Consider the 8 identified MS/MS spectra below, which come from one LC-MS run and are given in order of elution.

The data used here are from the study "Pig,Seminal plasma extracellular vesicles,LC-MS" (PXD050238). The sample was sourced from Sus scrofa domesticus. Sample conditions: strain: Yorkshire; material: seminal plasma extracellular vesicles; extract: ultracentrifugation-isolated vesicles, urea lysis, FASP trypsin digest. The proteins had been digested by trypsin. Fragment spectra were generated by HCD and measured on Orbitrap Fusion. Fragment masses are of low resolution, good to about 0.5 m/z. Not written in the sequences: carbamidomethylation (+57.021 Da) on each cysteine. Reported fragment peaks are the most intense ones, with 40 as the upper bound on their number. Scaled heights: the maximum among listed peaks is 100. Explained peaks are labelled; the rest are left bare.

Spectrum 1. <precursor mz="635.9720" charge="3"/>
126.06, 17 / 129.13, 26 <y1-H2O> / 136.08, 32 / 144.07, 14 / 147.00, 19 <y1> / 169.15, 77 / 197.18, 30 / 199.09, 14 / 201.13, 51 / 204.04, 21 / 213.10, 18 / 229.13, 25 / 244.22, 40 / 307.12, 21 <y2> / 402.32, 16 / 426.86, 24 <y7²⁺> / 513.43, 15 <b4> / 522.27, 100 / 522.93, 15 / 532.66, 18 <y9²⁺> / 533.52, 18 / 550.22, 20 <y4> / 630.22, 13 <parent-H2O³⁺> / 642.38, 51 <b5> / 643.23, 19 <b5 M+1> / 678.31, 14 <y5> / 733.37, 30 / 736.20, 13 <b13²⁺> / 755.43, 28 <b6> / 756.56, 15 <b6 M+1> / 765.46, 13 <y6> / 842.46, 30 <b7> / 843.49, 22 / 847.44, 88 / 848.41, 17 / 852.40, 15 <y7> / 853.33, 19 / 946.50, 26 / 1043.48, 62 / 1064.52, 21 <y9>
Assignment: NLREEISPDSSKNECK
Posterior probability: 0.99
Modifications: only the fixed ones
Cleavages seen: 11 of 15

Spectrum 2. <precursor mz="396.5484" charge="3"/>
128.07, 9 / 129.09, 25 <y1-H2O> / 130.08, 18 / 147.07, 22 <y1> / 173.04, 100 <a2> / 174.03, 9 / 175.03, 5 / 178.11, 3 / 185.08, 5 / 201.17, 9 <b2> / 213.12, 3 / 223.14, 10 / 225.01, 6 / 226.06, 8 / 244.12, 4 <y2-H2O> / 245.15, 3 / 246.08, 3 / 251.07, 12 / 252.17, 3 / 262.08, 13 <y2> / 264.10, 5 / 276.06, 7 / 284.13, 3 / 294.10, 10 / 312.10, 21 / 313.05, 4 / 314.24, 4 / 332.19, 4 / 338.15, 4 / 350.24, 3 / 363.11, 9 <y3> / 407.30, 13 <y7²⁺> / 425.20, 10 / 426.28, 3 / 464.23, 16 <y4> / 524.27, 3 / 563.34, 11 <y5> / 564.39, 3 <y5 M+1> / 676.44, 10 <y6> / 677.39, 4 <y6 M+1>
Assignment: SLSSHLVTTDK
Posterior probability: 0.99
Modifications: none
Cleavages seen: 8 of 10

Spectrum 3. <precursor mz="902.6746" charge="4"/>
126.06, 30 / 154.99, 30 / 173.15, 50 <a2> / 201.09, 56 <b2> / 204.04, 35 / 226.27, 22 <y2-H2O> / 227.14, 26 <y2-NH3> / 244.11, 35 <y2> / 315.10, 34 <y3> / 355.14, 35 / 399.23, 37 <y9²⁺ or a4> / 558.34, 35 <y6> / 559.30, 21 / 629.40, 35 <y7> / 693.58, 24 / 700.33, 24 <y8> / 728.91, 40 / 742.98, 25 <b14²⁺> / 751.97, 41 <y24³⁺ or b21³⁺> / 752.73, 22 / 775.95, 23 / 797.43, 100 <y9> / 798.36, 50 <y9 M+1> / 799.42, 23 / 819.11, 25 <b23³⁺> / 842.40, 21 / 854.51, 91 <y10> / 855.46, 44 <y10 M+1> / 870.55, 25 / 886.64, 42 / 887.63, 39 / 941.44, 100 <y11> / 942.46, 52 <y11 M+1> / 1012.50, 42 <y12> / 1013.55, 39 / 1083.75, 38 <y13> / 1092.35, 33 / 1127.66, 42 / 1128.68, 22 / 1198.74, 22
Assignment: AEPEQTEGAEGKQETPKDAEQEAAAASGPAAGGEAPK
Posterior probability: 0.90
Modifications: none
Cleavages seen: 13 of 36

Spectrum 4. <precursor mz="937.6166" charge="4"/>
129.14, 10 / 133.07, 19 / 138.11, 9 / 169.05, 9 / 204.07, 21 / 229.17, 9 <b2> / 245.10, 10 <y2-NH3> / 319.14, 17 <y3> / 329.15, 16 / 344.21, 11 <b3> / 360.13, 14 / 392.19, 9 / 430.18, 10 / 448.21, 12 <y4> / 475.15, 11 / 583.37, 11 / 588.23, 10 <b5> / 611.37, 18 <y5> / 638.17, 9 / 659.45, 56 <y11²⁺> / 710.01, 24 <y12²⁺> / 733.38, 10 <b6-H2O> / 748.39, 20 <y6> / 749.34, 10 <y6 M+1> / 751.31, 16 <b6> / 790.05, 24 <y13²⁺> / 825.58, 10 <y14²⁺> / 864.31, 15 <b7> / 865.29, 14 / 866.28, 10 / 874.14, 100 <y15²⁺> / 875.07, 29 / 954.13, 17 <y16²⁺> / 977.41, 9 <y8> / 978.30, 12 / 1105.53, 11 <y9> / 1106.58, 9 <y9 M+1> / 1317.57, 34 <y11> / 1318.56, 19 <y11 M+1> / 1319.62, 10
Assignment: LDDEDYLCEDGCQNNCPACTPDQTQHYEGSR
Posterior probability: 0.99
Modifications: only the fixed ones
Cleavages seen: 17 of 30

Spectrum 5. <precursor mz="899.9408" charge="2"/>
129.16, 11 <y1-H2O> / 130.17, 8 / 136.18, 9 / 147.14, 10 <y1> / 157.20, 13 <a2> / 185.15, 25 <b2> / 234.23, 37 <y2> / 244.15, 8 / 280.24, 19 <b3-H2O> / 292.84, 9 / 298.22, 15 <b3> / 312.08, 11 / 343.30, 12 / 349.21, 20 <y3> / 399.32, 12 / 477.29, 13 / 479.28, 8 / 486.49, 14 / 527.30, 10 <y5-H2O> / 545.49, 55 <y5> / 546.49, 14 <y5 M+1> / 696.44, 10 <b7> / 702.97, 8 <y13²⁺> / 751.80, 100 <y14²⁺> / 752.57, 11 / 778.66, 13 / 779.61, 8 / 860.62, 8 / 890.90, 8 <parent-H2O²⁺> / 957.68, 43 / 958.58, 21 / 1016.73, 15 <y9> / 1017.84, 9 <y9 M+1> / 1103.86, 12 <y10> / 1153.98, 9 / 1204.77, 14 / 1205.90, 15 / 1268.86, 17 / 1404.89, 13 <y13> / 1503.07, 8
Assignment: SPLPPGFSPVCDPVDSK
Posterior probability: 0.99
Modifications: only the fixed ones
Cleavages seen: 9 of 16

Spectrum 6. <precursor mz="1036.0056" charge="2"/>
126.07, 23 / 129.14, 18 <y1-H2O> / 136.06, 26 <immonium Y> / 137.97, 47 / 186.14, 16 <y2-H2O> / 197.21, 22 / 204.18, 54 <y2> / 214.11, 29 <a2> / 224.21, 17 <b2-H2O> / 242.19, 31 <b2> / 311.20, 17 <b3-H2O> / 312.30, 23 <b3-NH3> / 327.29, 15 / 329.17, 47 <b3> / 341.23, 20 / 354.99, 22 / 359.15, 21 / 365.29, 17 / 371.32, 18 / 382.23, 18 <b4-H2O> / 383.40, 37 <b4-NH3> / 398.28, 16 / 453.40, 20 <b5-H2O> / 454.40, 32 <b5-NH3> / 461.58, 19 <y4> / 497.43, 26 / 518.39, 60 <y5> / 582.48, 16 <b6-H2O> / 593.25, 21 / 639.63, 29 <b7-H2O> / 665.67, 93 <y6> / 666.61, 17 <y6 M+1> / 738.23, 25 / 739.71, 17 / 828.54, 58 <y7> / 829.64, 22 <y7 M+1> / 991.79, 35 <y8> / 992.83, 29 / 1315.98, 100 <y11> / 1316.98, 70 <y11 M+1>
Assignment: QLSAAEGVPQVYYFGPCGK
Posterior probability: 0.99
Modifications: only the fixed ones
Cleavages seen: 9 of 18

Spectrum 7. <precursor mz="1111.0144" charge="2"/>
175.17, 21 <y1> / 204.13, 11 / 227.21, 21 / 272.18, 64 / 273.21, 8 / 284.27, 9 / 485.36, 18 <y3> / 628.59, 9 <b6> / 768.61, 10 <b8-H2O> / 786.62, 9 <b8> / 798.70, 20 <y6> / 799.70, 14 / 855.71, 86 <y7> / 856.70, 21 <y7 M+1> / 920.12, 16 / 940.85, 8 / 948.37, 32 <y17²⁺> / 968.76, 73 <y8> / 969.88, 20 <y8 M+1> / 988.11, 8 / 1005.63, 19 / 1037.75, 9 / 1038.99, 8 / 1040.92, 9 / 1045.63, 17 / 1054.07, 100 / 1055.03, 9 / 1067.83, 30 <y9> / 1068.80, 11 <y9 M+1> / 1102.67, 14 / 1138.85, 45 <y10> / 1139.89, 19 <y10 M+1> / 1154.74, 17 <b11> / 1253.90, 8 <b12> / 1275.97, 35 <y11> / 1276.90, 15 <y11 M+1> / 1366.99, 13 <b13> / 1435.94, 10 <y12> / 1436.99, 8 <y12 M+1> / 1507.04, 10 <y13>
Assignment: DPNGPFSACHAVLGPSEYFR
Posterior probability: 0.99
Modifications: only the fixed ones
Cleavages seen: 12 of 19

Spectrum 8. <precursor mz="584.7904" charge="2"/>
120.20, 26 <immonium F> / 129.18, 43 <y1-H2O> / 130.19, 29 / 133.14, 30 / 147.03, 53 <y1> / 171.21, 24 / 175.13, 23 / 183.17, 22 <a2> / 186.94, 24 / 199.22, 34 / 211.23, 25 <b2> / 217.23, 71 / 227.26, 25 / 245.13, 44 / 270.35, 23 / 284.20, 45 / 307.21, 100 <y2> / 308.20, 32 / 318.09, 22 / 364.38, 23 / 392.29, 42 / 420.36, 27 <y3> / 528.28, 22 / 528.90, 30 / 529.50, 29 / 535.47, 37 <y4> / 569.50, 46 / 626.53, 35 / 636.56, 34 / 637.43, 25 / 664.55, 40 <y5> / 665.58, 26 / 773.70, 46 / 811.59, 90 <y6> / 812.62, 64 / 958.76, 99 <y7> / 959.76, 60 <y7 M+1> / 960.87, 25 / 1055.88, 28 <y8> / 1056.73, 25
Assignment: IPFFEDICK
Posterior probability: 0.99
Modifications: only the fixed ones
Cleavages seen: 8 of 8